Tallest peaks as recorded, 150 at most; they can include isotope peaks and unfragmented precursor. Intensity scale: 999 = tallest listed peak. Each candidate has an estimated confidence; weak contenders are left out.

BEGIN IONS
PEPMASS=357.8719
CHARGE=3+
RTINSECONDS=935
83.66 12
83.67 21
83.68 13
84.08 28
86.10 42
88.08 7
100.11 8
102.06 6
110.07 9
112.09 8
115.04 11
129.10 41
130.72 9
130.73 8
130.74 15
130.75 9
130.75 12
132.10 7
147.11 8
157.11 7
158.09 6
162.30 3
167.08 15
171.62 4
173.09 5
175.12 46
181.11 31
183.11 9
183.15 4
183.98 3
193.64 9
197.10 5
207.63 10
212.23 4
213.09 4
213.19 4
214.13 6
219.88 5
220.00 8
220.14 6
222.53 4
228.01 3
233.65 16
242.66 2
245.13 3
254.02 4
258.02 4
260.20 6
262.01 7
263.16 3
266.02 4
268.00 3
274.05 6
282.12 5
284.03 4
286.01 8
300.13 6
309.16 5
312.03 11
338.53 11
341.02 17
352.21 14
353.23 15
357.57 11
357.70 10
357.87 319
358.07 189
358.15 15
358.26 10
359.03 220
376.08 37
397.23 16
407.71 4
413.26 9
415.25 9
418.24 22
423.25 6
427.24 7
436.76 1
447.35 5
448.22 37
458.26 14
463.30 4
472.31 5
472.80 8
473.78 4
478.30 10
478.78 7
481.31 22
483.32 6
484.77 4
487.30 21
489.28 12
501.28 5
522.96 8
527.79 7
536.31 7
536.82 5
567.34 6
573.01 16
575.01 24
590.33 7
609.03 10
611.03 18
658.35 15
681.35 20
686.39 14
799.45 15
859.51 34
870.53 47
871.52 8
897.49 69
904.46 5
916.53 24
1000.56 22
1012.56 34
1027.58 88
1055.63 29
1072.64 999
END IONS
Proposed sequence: RRTPIGTDR [strong, 90%]
Elemental formula: C43H78N18O14; Explained intensity: 19%; Protein: Tyrosine-protein kinase BAZ1B (BAZ1B, Q9UIG0); Position in protein: 899-907; Organism: Homo sapiens; Observed mass: 1070.594 Da
Matched peaks:
- precursor³⁺, 357.87
- b8, 897.49
- y1, 175.12
- imm L/I, 86.10
- y4, 448.22
- b3-NH3, 397.23
- y6, 658.35
- y8²⁺, 458.26
- b3²⁺, 207.63
- imm R-NH3, 112.09
- precursor²⁺, 536.31
- b2²⁺, 157.11
- y1-NH3, 158.09

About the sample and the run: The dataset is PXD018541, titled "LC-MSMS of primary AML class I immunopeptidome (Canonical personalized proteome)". The sample was taken from Homo sapiens. Experimental condition: material: xenograft tumor from NSG mouse; clinical group: acute myeloid leukemia; extract: MHC class I peptides. The peptides were measured without protease digestion. Recorded on Q Exactive HF.